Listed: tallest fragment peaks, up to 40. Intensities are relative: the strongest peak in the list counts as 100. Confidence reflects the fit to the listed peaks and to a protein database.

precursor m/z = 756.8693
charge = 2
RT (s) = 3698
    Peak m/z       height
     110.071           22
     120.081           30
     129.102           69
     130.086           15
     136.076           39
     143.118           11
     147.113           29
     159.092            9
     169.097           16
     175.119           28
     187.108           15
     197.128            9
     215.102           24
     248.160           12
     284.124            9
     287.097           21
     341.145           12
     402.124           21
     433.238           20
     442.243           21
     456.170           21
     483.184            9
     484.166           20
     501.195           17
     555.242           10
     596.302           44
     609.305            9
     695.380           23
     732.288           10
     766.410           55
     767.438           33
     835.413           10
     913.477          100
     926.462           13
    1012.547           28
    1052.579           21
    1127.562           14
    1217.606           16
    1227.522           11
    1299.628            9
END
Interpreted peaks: 147.113 -> y1, 248.160 -> y2, 433.238 -> y4, 596.302 -> y5, 695.380 -> y6, 766.410 -> y7, 913.477 -> y8, 1012.547 -> y9, 1127.562 -> y10, 215.102 -> b2, 501.195 -> b5, 129.102 -> y1-H2O, 130.086 -> y1-NH3, 483.184 -> b5-H2O, 484.166 -> b5-NH3, 187.108 -> a2, 287.097 -> int DGN, 402.124 -> int DGND, 120.081 -> immonium F, 136.076 -> immonium Y
Best match: VDGNDVFAVYNATK
Confidence: 0.99
Alternatives: n/a
Molecular formula: C67H101N17O23
Monoisotopic mass: 1511.7256 Da
Intensity explained: 67%
Backbone bonds with an ion: 10 of 13
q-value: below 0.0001
Protein match: 2-oxoisovalerate dehydrogenase subunit alpha, mitochondrial (Bckdha, P50136)
Protein positions: 295-308
Species: Mus musculus
Observed mass: 1511.724 Da
Order not shown by the fragments: V1-D2, G3-N4, N11-A12

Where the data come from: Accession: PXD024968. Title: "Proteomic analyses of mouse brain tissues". Organism: Mus musculus. For digestion, trypsin was used. Data were collected with HCD fragmentation on Q Exactive HF.